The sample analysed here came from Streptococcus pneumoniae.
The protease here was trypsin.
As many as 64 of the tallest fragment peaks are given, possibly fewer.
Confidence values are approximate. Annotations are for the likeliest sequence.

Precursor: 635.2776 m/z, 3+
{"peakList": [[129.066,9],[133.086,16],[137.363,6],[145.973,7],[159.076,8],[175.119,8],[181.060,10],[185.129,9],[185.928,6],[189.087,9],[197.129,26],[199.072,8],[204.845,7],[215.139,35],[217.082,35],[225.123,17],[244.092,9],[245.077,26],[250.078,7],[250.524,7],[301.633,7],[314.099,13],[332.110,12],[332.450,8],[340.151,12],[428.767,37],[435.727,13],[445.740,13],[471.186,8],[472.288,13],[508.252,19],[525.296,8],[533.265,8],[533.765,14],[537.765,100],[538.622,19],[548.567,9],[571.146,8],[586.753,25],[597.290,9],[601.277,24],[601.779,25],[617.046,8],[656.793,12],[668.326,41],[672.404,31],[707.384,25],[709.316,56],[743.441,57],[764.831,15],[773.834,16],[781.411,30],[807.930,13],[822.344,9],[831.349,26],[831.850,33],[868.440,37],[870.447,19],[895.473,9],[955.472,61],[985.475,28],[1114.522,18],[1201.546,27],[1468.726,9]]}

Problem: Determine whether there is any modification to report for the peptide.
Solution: The answer is no.

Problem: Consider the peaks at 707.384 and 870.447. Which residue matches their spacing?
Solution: That is a gap of 163.063, so it matches tyrosine (Y) (residue mass 163.063).

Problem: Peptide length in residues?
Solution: Its length is 16 residues.

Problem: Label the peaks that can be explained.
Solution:
175.119: y1 +R
508.252: y4 +EGF
707.384: y6 +AK
870.447: y7 +Y
435.727: y7++
985.475: y8 +D
1114.522: y9 +E
1201.546: y10 +S
601.277: y10++
709.316: y12++ +SE
773.834: y13++ +E
831.349: y14++ +D
656.793: y11-H2O++
764.831: y13-H2O++
822.344: y14-H2O++
225.123: b2-H2O
340.151: b3-H2O
215.139: a2
314.099: DES-H2O internal
332.110: DES internal
601.779: y10++ iso1
831.850: y14++ iso1

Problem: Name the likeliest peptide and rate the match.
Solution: EIDESESEDYAKEGFR (99%)
Probable second peptide in the scan: ADQSSIAESSFK, 2+, precursor 635.30. Ions: y5 597.290, y6 668.326, y7 781.411, y8 868.440, y9 955.472